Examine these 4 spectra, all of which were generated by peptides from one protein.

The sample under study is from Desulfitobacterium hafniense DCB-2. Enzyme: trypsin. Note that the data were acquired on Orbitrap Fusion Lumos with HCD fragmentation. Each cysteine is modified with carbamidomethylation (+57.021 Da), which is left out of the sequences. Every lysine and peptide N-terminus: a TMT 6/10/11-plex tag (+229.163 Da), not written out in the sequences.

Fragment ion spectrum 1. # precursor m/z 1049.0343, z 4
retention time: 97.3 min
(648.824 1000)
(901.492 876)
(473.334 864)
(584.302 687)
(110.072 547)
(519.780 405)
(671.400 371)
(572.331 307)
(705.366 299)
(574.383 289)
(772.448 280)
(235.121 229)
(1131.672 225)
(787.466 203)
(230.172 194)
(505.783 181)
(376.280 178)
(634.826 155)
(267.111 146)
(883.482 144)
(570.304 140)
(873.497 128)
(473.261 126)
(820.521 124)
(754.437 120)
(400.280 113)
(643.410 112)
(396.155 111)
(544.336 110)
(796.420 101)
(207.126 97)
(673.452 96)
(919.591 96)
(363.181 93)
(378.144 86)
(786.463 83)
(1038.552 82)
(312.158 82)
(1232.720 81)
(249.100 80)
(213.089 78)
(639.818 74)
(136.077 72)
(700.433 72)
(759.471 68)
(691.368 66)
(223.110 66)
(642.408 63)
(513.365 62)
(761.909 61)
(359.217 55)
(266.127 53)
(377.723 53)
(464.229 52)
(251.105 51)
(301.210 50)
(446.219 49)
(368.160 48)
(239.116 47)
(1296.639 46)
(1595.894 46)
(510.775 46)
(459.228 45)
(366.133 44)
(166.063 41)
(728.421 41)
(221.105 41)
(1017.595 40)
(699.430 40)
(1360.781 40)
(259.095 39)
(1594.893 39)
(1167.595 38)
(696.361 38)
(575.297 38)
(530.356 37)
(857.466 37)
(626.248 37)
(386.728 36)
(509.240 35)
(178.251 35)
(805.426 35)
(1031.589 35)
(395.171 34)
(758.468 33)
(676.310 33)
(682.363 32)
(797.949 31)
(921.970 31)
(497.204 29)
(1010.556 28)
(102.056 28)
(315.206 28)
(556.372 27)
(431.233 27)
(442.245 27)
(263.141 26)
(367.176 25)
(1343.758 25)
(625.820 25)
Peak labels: 102.056 (imm. E), 110.072 (imm. H), 136.077 (imm. Y), 207.126 (int. PH-28), 213.089 (int. PD), 223.110 (int. SY-28), 230.172 (intact tag), 235.121 (int. PH), 239.116 (int. EH-28), 249.100 (int. EH-18), 251.105 (int. SY), 259.095 (int. EE), 266.127 (int. HQ), 267.111 (int. EH), 312.158 (int. PDV), 359.217 (b1), 363.181 (int. PHQ), 366.133 (int. SYD), 367.176 (int. HQT), 368.160 (int. TEH), 376.280 (y1), 378.144 (int. EHE-18), 396.155 (int. EHE), 459.228 (int. PDVF), 464.229 (int. PHQT), 473.261 (b2), 473.334 (y2), 497.204 (int. TEHE), 509.240 (int. HEEL), 510.775 (b7-18^2), 519.780 (b7^2), 544.336 (a3), 556.372 (y3-18), 572.331 (b3), 574.383 (y3), 575.297 (b8-18^2), 584.302 (b8^2), 639.818 (b9-18^2), 648.824 (b9^2), 671.400 (b4), 673.452 (y4), 676.310 (int. PHQTPD), 696.361 (b10-18^2), 705.366 (b10^2), 754.437 (b5-18), 761.909 (b11^2), 772.448 (b5), 796.420 (b12-18^2), 797.949 (y12^2), 805.426 (b12^2), 820.521 (y5), 873.497 (a6), 883.482 (b6-18), 901.492 (b6), 919.591 (y6), 1010.556 (a7), 1017.595 (y7-17), 1038.552 (b7), 1131.672 (y8), 1167.595 (b8), 1232.720 (y9), 1296.639 (b9), 1343.758 (y10-17), 1360.781 (y10), 1594.893 (y12), 1595.894 (y12 iso1)
Possible sequences:
1. ENVVTEHEELLSYSYDATAAM[+15.9949]PHQTPDVFVTPK (confidence 0.99)

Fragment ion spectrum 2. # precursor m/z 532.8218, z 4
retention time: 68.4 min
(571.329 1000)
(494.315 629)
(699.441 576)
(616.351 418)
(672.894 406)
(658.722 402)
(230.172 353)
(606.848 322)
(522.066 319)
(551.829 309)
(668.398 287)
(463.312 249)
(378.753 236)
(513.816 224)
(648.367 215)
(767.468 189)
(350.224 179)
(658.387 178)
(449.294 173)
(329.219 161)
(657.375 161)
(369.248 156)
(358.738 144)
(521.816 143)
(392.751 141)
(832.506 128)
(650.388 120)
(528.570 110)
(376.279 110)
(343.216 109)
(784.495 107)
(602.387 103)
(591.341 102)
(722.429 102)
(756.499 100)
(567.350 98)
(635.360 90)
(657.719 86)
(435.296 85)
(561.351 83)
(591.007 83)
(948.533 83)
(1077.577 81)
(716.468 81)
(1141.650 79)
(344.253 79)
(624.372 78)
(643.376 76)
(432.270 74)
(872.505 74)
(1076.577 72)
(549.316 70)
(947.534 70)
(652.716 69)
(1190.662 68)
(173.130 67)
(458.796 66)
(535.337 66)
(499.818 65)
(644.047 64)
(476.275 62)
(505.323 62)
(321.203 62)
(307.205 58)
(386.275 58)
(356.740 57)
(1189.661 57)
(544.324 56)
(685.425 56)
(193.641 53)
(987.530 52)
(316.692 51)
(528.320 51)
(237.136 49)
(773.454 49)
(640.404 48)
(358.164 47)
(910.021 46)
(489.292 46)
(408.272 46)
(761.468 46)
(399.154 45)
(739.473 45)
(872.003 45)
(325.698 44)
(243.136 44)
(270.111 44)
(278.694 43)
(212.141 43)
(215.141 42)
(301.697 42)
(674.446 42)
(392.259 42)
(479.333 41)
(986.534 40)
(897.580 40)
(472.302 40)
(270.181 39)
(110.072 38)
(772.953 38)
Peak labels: 193.641 (b1^2), 215.141 (int. LE-28), 230.172 (intact tag), 243.136 (int. LE), 301.697 (y3-17^2), 343.216 (b4^2), 350.224 (y4-17^2), 358.164 (int. LED), 358.738 (y4^2), 376.279 (y1), 386.275 (b1), 392.751 (b5^2), 408.272 (y5^2), 449.294 (b6^2), 458.796 (y6^2), 463.312 (y2), 494.315 (y7^2), 513.816 (b7^2), 528.320 (p-18^4), 528.570 (p-17^4), 549.316 (y13^3), 551.829 (y8^2), 567.350 (b3-17), 571.329 (b8^2), 602.387 (y3-17), 606.848 (b9^2), 616.351 (y9^2), 648.367 (b10-18^2), 657.375 (b10^2), 668.398 (b4-17), 672.894 (y10^2), 685.425 (b4), 699.441 (y4-17), 716.468 (y4), 722.429 (y11^2), 756.499 (a5), 767.468 (b5-17), 772.953 (y12^2), 773.454 (y12^2 iso1), 784.495 (b5), 872.003 (y14^2), 872.505 (y14^2 iso1), 897.580 (b6), 1141.650 (b8)
Possible sequences:
1. RPTTVLEDATVPRSK (confidence 0.99)

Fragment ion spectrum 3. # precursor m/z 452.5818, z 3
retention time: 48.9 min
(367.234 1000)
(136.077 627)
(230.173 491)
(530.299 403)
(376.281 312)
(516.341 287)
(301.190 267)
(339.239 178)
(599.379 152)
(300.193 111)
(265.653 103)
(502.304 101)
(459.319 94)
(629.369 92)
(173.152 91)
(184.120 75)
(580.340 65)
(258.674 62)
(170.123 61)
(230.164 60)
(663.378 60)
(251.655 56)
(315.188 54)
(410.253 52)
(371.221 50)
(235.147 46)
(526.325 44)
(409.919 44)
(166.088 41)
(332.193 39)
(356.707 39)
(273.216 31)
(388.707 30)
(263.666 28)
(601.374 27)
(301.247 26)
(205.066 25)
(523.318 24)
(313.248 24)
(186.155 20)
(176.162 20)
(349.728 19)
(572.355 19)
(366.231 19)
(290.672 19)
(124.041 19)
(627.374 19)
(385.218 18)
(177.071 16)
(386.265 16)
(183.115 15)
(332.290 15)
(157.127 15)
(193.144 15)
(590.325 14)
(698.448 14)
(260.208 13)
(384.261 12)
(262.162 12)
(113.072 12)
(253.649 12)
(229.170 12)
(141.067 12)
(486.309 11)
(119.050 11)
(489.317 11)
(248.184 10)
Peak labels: 136.077 (imm. Y), 177.071 (int. M[+15.9949]G-28), 184.120 (b1^2), 205.066 (int. M[+15.9949]G), 230.164 (y2-64^2), 230.173 (intact tag), 253.649 (y2-17^2), 258.674 (y3-64^2), 262.162 (y2^2), 265.653 (b2^2), 290.672 (y3^2), 315.188 (b3^2), 339.239 (a1), 367.234 (b1), 376.281 (y1), 388.707 (b4^2), 459.319 (y2-64), 502.304 (a2), 516.341 (y3-64), 523.318 (y2), 530.299 (b2), 580.340 (y3), 601.374 (a3), 629.369 (b3), 663.378 (y4-64)
Possible sequences:
1. HYVM[+15.9949]GM[+15.9949]K (confidence 0.99)

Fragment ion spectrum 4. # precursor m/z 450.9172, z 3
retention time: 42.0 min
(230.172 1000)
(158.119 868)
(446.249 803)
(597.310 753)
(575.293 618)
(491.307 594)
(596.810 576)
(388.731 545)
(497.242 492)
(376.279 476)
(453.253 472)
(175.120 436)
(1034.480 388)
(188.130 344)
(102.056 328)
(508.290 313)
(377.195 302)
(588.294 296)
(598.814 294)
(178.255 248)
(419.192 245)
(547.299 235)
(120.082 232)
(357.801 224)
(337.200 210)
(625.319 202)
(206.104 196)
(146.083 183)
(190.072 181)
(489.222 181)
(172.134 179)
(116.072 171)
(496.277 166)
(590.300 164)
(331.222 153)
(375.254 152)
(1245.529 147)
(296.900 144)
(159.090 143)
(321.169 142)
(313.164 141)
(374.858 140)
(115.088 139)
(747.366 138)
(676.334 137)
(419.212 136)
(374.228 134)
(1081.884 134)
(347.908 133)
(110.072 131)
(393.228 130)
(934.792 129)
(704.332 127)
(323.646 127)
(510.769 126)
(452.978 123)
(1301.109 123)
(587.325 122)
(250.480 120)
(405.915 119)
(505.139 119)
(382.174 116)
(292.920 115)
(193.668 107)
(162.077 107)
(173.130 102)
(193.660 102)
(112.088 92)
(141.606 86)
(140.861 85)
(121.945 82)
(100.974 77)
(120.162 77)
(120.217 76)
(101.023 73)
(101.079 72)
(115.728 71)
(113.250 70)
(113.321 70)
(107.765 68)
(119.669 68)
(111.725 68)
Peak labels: 102.056 (imm. E), 112.088 (imm. R-17), 230.172 (intact tag), 331.222 (b1), 376.279 (y1), 388.731 (y4^2), 446.249 (b2), 453.253 (y5^2), 491.307 (y2), 510.769 (y6^2), 547.299 (a3), 575.293 (b3), 704.332 (b4)
Possible sequences:
1. TDEERDK (confidence 0.99)

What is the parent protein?
FAD linked oxidase domain protein (Dhaf_4518, B8FWM1).

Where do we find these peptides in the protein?
ENVVTEHEELLSYSYDATAAMPHQTPDVFVTPK (17-49), HYVMGMK (163-169), TDEERDK (313-319), RPTTVLEDATVPRSK (335-349).

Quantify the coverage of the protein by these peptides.
13% of the protein: 62 of 462 residues.